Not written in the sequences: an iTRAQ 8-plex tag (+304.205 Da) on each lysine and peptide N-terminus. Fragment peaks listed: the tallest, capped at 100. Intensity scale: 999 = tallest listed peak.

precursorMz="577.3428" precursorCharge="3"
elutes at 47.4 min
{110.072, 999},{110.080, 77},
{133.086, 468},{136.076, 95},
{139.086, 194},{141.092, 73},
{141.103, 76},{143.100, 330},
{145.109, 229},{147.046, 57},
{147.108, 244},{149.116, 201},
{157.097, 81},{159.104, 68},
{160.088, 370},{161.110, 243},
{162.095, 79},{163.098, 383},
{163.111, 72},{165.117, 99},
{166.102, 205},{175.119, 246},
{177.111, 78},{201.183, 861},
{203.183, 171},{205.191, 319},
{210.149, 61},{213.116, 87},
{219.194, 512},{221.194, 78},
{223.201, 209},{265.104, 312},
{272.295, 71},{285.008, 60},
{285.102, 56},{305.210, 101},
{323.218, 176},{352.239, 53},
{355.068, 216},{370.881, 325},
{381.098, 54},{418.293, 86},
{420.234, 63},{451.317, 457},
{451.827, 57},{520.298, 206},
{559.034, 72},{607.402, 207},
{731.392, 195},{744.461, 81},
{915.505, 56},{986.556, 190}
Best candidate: TNPNIAAHGVK (confidence 0.99)
Mods: only the fixed ones | Calculated monoisotopic mass: 1729.0096 Da | Order not fixed by the main ion series: T1-N2, P3-N4, I5-A6, G9-V10
Marked peaks:
- imm(H), 110.072
- whole tag, 305.210
- y1, 451.317
- b2, 520.298
- y3, 607.402
- b4, 731.392
- y4, 744.461
- b6, 915.505
- b7, 986.556

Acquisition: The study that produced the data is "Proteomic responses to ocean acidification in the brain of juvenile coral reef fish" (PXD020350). Sample species: Acanthochromis polyacanthus. Sample details: material: whole brain; time: juvenile, 5 weeks old; extract: protein, tryptic peptides, SCX fractionated; mixed channels: control and elevated CO2 (short-term, long-term, inter-generational) for sensitive and tolerant parental phenotypes. Digested with trypsin. The instrument in this experiment was Q Exactive HF.